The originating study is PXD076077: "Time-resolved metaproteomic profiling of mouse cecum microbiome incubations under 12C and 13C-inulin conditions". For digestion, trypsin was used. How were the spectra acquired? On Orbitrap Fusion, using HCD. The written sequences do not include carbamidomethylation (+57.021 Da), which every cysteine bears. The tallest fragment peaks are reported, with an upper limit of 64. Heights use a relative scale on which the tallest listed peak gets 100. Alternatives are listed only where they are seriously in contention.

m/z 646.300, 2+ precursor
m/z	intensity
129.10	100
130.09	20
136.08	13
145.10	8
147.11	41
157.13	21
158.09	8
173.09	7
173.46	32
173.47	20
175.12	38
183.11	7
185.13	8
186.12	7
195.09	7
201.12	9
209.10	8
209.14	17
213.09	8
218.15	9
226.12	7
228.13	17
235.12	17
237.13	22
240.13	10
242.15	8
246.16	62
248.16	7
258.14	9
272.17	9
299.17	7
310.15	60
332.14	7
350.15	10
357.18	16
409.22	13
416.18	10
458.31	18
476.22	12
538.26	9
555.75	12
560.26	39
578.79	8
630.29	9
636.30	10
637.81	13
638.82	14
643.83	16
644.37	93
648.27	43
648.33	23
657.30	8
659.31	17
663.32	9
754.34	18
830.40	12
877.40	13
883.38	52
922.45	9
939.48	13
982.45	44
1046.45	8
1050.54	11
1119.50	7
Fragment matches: {"175.12": "y1 +R", "246.16": "y2 +A", "754.34": "y6", "883.38": "y7 +E", "982.45": "y8 +V", "1119.50": "y9 +H", "560.26": "y9^2", "173.09": "b2 +TA", "310.15": "b3 +H", "409.22": "b4 +V", "538.26": "b5 +E", "1046.45": "b9", "158.09": "y1-NH3", "145.10": "a2", "136.08": "imm. Y"}
Rank 1: TAHVEYETDAR
Confidence: 99%
Next best: none
Modified residues: none
Molecular formula: C54H82N16O21
Monoisotopic mass: 1290.5840 Da
Bond coverage: 6 of 10
Specificity: one end was not made by the enzyme